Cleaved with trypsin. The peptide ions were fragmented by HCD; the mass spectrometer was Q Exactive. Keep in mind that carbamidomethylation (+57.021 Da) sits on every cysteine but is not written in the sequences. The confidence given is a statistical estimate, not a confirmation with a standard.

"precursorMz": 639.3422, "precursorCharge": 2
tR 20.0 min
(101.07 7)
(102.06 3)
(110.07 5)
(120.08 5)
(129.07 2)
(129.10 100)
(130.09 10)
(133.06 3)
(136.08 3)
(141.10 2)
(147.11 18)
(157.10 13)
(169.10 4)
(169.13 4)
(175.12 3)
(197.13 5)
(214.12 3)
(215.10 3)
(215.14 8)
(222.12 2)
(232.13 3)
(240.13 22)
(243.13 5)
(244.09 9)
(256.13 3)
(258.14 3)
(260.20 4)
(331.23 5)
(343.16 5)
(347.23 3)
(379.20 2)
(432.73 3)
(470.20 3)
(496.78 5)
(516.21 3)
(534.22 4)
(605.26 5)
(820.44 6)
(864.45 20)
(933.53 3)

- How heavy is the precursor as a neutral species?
  The neutral mass is 1276.670 Da, from (m/z − 1.00728) × 2.

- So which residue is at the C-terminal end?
  Lysine, symbol K.

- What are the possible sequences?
  - [+43.0058]-LEKPASYDAIK - 90%

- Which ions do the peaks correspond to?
  147.11 y1 | 260.20 y2 | 331.23 y3 | 864.45 y8 | 432.73 y8++ | 496.78 y9++ | 157.10 b1 | 130.09 y1-NH3 | 129.10 a1 | 258.14 a2 | 141.10 int. PA-CO | 169.10 int. PA | 256.13 int. PAS | 534.22 int. PASYD | 605.26 int. PASYDA | 102.06 immonium E | 136.08 immonium Y